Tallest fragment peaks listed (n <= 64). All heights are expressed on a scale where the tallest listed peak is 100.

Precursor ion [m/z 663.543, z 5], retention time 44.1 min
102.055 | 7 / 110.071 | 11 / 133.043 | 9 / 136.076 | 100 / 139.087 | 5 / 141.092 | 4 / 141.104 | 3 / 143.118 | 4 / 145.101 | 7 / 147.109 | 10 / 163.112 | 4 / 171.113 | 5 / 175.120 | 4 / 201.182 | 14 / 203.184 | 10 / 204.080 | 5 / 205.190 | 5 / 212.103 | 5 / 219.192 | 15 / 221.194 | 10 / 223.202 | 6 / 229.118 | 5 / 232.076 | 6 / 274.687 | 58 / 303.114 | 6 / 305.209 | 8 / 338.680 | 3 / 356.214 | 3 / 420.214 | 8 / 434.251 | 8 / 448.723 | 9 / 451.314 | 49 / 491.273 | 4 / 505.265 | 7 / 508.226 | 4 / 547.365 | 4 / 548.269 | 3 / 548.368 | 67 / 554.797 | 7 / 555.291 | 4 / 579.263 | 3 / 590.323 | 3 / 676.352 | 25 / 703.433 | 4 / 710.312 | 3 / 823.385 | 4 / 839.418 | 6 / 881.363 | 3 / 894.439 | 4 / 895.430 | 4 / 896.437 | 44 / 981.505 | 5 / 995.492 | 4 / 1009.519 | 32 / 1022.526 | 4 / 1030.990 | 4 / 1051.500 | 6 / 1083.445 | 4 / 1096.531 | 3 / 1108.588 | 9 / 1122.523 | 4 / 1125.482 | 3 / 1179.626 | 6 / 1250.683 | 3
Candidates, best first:
1. (itraq8)-EGGQYGLVAAC(cam)AAGGQGHAMIVEAYPK(itraq8) (high)
Chemical formula: C131[13C]14H229N39[15N]2O43S2 | Theoretical neutral mass: 3312.6845 Da | Cleavages seen: 11 of 26 | From protein: Trifunctional enzyme subunit beta, mitochondrial (HADHB, A0A452FZ72) | Location: 449-475 | Observed mass: 3312.679 Da
Peaks accounted for: 102.055 -> immonium E, 110.071 -> immonium H, 133.043 -> immonium C(cam), 136.076 -> immonium Y, 143.118 -> int. GL-CO, 171.113 -> int. GL, 204.080 -> int. AC(cam)-CO, 229.118 -> int. VE, 232.076 -> int. AC(cam), 274.687 -> y2++, 305.209 -> whole tag, 356.214 -> y3++, 434.251 -> b1, 451.314 -> y1, 491.273 -> b2, 548.368 -> y2, 676.352 -> b4, 839.418 -> b5, 896.437 -> b6, 1009.519 -> b7, 1108.588 -> b8, 1179.626 -> b9

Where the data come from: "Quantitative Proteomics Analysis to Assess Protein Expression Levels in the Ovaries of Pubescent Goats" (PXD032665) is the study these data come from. Sample source (organism): Capra hircus. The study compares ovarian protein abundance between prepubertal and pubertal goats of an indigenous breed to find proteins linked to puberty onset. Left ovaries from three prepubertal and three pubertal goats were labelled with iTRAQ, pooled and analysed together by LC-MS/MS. Sample details: strain: Anhui white goat; material: ovary; itraq mix: prepubertal and pubertal ovaries. The peptides come from proteins digested with trypsin. Source instrument: Q Exactive HF.